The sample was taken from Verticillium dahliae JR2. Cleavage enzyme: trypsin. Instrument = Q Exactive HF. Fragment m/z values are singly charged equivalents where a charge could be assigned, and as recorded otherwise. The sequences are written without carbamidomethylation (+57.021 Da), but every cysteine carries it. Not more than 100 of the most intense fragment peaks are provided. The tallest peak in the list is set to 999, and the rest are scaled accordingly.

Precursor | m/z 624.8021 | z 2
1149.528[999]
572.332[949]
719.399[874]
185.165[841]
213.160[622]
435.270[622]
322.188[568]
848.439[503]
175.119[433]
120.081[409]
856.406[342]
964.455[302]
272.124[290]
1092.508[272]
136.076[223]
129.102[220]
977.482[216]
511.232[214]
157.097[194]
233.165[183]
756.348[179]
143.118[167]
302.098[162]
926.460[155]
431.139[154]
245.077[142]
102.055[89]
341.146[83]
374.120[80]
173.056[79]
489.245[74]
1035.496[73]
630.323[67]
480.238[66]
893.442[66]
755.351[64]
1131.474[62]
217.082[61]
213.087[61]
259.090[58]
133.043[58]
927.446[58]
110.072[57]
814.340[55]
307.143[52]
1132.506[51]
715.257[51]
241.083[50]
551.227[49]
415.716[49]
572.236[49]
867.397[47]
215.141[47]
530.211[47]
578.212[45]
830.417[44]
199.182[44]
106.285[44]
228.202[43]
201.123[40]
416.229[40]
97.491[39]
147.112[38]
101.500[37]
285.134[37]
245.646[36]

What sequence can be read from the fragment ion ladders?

With m/z 624.8021 and charge 2+, the precursor has a neutral mass of 1247.590 Da.

Take water plus a proton (19.018) as the start and read the y series from the C-terminus:
y1 175.119: +156.101 = R
y2 322.188: +147.069 = F
y3 435.270: +113.082 = L/I
y4 572.332: +137.062 = H
y5 719.399: +147.067 = F
y6 848.439: +129.040 = E
y7 977.482: +129.043 = E
y8 1092.508: +115.026 = D
y9 1149.528: +57.020 = G
Gap between the last y ion and the whole peptide (MH+): 99.07 = V

Reading the b ions from the N-terminus, with a proton (1.007) as the start:
b? 157.097: +156.090 = maybe R, or G + V; order not shown
b? 272.124: +115.027 = D
b? 530.211: +258.087 = a gap consistent with E + E
b? 814.340: +284.129 = maybe F + H; order not shown
Between the last b ion and the whole peptide (MH+ - H2O): 416.25 = a gap, not read here

Matched to VGDEEFHLFR, 1247.593 Da calc. The steps do not tell L from I, so the letters chosen there are not shown by the ladders.

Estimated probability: 0.99
What each peak is: immonium E (102.055); immonium H (110.072); immonium F (120.081); a2 (129.102); b2 (157.097); internal GD (173.056); y1 (175.119); internal DE-CO (217.082); internal EE-H2O (241.083); internal DE (245.077); internal EE (259.090); b3 (272.124); internal FH (285.134); internal GDE (302.098); y2 (322.188); internal DEE (374.120); y6-H2O^2 (415.716); internal GDEE (431.139); y3 (435.270); y7-H2O^2 (480.238); y7^2 (489.245); b5 (530.211); y4 (572.332); y5 (719.399); b7 (814.340); y6 (848.439); y7 (977.482); y8 (1092.508); y9-NH3 (1132.506); y9 (1149.528)